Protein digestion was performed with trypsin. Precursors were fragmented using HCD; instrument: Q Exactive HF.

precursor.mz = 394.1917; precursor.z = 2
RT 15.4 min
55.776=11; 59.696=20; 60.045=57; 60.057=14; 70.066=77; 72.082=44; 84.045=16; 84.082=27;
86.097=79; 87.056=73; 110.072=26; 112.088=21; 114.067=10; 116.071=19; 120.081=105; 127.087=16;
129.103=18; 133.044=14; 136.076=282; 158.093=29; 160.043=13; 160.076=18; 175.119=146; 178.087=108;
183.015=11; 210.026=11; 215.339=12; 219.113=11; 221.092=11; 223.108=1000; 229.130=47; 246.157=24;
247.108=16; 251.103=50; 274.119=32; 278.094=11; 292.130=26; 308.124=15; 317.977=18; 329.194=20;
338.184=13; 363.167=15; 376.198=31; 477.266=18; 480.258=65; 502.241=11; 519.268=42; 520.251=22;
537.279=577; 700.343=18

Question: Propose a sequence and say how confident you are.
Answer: SYGSFAR (prob. 98%)

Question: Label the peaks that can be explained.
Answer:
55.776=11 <n/a>; 59.696=20 <n/a>; 60.045=57 <a1+>; 60.057=14 <n/a>; 70.066=77 <n/a>; 72.082=44 <n/a>; 84.045=16 <n/a>; 84.082=27 <n/a>;
86.097=79 <n/a>; 87.056=73 <n/a>; 110.072=26 <n/a>; 112.088=21 <R-NH3 immonium>; 114.067=10 <n/a>; 116.071=19 <n/a>; 120.081=105 <F immonium>; 127.087=16 <n/a>;
129.103=18 <n/a>; 133.044=14 <n/a>; 136.076=282 <Y immonium>; 158.093=29 <y1-NH3+>; 160.043=13 <n/a>; 160.076=18 <n/a>; 175.119=146 <y1+>; 178.087=108 <n/a>;
183.015=11 <n/a>; 210.026=11 <n/a>; 215.339=12 <n/a>; 219.113=11 <int(FA)>; 221.092=11 <int(YG)>; 223.108=1000 <a2+>; 229.130=47 <y2-NH3+>; 246.157=24 <y2+>;
247.108=16 <n/a>; 251.103=50 <b2+>; 274.119=32 <int(GSF-H2O)>; 278.094=11 <n/a>; 292.130=26 <int(GSF)>; 308.124=15 <b3+>; 317.977=18 <n/a>; 329.194=20 <n/a>;
338.184=13 <n/a>; 363.167=15 <int(GSFA)>; 376.198=31 <y3-NH3+>; 477.266=18 <n/a>; 480.258=65 <y4+>; 502.241=11 <n/a>; 519.268=42 <y5-H2O+>; 520.251=22 <y5-NH3+>;
537.279=577 <y5+>; 700.343=18 <y6+>

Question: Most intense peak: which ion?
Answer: The ion a2+ gives the peak at m/z 223.108; it corresponds to the first 2 residues (SY), charge 1+, minus CO.

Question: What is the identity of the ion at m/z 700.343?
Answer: m/z 700.343 corresponds to y6+, i.e. the last 6 residues (YGSFAR), charge 1+.

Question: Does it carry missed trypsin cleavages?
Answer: Zero.

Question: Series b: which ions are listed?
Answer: b2 and b3.